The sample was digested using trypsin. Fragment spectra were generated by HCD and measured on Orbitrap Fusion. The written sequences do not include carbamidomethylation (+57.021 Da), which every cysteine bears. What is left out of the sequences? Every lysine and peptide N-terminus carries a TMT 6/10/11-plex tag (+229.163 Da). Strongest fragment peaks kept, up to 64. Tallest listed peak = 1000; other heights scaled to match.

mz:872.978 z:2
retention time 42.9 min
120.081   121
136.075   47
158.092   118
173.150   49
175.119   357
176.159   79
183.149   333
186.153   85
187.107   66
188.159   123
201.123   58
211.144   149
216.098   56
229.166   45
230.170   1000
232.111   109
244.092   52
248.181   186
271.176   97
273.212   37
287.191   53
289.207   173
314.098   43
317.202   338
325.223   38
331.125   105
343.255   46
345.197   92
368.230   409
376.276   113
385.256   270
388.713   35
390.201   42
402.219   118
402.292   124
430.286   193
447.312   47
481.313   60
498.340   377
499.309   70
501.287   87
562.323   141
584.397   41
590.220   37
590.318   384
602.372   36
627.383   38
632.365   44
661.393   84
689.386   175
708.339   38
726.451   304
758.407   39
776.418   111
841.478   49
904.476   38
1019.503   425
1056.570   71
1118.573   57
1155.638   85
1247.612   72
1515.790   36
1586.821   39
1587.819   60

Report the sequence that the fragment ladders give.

The neutral mass calculated from the precursor m/z 872.978 and charge 2+ is 1743.941 Da.

The y series is read from the C-terminus and starts from water plus a proton (19.018):
y1 175.119: +156.101 = R
y3 385.256: +210.137 = a gap that fits L/I + P (order open)
y4 498.340: +113.084 = L/I
y5 627.383: +129.043 = E
y6 726.451: +99.068 = V
y7 841.478: +115.027 = D
y9 1056.570: +215.092 = a gap that fits N + T, or Q + S (order open)
y10 1155.638: +99.068 = V
The gap from the last y ion to the whole peptide (MH+) is 589.31, which corresponds to residues not identified by this step

The b ions, taken from the N-terminus, build up from a proton (1.007):
b1 317.202: +316.195 = S with the terminal +229.16
b2 430.286: +113.084 = L/I
b3 590.318: +160.032 = C(+57.02)
b4 689.386: +99.068 = V
b5 776.418: +87.032 = S
b6 904.476: +128.058 = Q
b7 1019.503: +115.027 = D
b8 1118.573: +99.070 = V
b9 1247.612: +129.039 = E

From these steps alone: SLCVSQDVEL<210.137>R. L = Leu or Ile.

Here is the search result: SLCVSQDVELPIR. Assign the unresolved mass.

PI accounts for the 210.137 gap (calc. 210.137).
Total: 1743.939 Da calculated, 1743.941 Da from the precursor.

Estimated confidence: confident, 99%
Ion assignments:
y1-NH3 158.092
y1 175.119
internal-LP-CO 183.149
internal-VS 187.107
internal-LP 211.144
internal-SQ 216.098
cleaved tag 230.170
internal-QD 244.092
y2-NH3 271.176
a1 289.207
b1 317.202
internal-SQD 331.125
y3-NH3 368.230
y3 385.256
a2 402.292
b2 430.286
y4-NH3 481.313
y4 498.340
a3 562.323
b3 590.318
y5 627.383
a4 661.393
b4 689.386
y6 726.451
b5-H2O 758.407
b5 776.418
y7 841.478
b6 904.476
b7 1019.503
y9 1056.570
b8 1118.573
y10 1155.638
b9 1247.612